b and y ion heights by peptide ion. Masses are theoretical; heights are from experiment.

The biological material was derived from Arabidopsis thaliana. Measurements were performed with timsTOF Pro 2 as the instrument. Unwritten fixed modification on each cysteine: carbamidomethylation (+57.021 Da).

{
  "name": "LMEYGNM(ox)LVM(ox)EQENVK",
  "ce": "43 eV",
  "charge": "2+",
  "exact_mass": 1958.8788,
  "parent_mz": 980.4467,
  "mz_array": [893.403, 594.259, 374.174, 855.338, 617.325, 968.422, 746.368, 992.472],
  "intensity_array": [100, 84, 80, 76, 69, 47, 37, 27],
  "ion": ["y7", "b5", "b3", "b7", "y5", "b8", "y6", "y8"]
}

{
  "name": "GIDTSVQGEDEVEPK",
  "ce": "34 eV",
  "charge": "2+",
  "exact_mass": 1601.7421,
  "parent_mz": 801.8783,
  "mz_array": [286.140, 845.389, 701.346, 902.410, 1359.591, 573.288, 1216.569, 1030.469],
  "intensity_array": [100, 92, 71, 60, 42, 38, 38, 34],
  "ion": ["b3", "y7", "b7", "y8", "b13", "b6", "y11", "y9"]
}

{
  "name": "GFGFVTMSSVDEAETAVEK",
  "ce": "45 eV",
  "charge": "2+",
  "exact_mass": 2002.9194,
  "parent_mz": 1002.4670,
  "mz_array": [1090.526, 547.309, 609.303, 876.431, 1395.631, 740.344, 1264.590, 1496.678, 676.351, 446.261, 409.187, 827.376, 991.458, 1257.546, 1177.558],
  "intensity_array": [100, 91, 77, 77, 65, 64, 64, 58, 55, 54, 50, 41, 39, 29, 22],
  "ion": ["y10", "y5", "b6", "y8", "y13", "b7", "y12", "y14", "y6", "y4", "b4", "b8", "y9", "b12", "y11"]
}

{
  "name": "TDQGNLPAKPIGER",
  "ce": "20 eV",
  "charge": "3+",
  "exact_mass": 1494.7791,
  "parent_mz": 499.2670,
  "mz_array": [697.873, 640.359, 576.330, 568.309, 770.452, 434.256, 629.289, 867.505, 571.320, 345.140, 1094.632, 726.342],
  "intensity_array": [100, 95, 89, 89, 86, 79, 78, 76, 73, 50, 25, 18],
  "ion": ["y13++", "y12++", "y11++", "b11++", "y7", "y8++", "b6", "y8", "y5", "b3", "y10", "b7"]
}

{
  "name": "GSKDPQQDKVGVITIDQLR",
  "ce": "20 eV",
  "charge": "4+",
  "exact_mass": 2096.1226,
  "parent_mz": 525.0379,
  "mz_array": [620.320, 676.862, 644.373, 531.289, 416.262, 727.386, 745.420, 856.380, 984.474, 841.441],
  "intensity_array": [100, 95, 92, 80, 78, 72, 72, 72, 56, 39],
  "ion": ["b12++", "b13++", "y5", "y4", "y3", "b14++", "y6", "b8", "b9", "b16++"]
}

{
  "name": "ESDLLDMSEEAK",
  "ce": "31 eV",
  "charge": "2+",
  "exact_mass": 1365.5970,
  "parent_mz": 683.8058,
  "mz_array": [694.308, 332.109, 563.267, 922.419, 1237.562, 809.335],
  "intensity_array": [100, 94, 75, 46, 45, 9],
  "ion": ["y6", "b3", "y5", "y8", "y11", "y7"]
}

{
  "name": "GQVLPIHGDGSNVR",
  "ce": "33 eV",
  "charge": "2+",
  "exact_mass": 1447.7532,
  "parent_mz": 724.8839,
  "mz_array": [1061.537, 1051.528, 704.332, 532.284, 285.156, 1175.580, 841.391],
  "intensity_array": [100, 73, 62, 56, 51, 45, 38],
  "ion": ["b11", "y10", "y7", "y5", "b3", "b12", "y8"]
}

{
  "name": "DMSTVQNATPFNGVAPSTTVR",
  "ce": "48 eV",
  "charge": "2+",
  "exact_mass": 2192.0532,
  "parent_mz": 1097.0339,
  "mz_array": [731.405, 662.281, 887.495, 476.283, 563.315, 847.361, 534.223, 660.367, 948.409, 830.473],
  "intensity_array": [100, 91, 78, 72, 59, 55, 48, 46, 31, 24],
  "ion": ["y7", "b6", "y9", "y4", "y5", "b8", "b5", "y6", "b9", "y8"]
}

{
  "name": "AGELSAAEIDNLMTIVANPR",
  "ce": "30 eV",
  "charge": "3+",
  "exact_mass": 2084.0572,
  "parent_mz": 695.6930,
  "mz_array": [743.390, 529.262, 957.452, 457.252, 272.172, 842.425, 770.452, 729.341, 258.108, 556.320, 901.492, 1315.620, 386.215, 1184.579, 1071.495, 669.404],
  "intensity_array": [100, 74, 72, 67, 61, 56, 56, 53, 43, 43, 36, 35, 28, 28, 27, 26],
  "ion": ["y13++", "b6", "b10", "y4", "y2", "b9", "y7", "b8", "b3", "y5", "y8", "b13", "y3", "b12", "b11", "y6"]
}